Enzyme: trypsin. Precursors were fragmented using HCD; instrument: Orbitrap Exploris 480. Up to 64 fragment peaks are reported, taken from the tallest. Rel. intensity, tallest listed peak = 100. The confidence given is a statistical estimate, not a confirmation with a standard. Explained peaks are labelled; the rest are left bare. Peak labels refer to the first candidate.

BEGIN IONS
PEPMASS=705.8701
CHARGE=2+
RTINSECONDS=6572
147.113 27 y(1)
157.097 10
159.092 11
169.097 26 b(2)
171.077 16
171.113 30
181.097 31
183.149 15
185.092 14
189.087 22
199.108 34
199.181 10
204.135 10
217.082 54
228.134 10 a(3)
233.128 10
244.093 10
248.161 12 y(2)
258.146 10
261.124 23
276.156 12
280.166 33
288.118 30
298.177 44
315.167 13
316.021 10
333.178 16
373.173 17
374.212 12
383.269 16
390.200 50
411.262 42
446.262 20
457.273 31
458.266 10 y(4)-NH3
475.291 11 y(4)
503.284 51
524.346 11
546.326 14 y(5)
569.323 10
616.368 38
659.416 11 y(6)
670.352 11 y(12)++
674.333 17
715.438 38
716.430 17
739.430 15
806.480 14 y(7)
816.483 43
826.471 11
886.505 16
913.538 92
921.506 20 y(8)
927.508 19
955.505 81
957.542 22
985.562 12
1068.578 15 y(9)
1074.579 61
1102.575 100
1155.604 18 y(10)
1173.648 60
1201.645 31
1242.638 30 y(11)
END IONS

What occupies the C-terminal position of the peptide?
The residue is lysine (K).

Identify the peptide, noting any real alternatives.
APSSFDFLANLTK (confident)
Probable second peptide in the scan: TDAVMRPLAFVPTVIINEK, 3+, precursor 705.40. Ions: 217.082: b(2); 276.156: y(2); 288.118: b(3); 390.200: y(3); 503.284: y(4); 616.368: y(5); 674.333: b(6); 715.438: y(6); 816.483: y(7); 913.538: y(8); 955.505: b(9); 1102.575: b(10); 1201.645: b(11)